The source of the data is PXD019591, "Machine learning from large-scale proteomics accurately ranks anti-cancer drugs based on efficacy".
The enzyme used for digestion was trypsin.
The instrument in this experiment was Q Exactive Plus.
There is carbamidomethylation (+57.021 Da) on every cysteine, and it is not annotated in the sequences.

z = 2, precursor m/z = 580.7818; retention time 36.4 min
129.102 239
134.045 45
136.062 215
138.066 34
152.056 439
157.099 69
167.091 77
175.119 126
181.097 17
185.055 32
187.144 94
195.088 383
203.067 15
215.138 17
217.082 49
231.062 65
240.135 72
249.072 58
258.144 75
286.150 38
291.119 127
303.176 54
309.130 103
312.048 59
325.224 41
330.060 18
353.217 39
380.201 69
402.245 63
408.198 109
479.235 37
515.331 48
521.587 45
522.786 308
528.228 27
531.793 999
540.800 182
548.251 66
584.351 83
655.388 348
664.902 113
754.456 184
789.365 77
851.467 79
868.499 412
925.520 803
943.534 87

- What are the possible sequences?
  HGNVAS(+79.97)LVQR (confident)

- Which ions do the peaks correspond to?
  175.119 -> y1+; 303.176 -> y2+; 402.245 -> y3+; 515.331 -> y4+; 195.088 -> b2+; 309.130 -> b3+; 408.198 -> b4+; 479.235 -> b5+; 286.150 -> y2-NH3+; 584.351 -> y5-H3PO4+; 655.388 -> y6-H3PO4+; 754.456 -> y7-H3PO4+; 868.499 -> y8-H3PO4+; 925.520 -> y9-H3PO4+; 291.119 -> b3-H2O+; 548.251 -> b6-H3PO4+; 167.091 -> a2+; 380.201 -> a4+; 531.793 -> parent-H3PO4++

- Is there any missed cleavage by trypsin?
  Zero missed sites.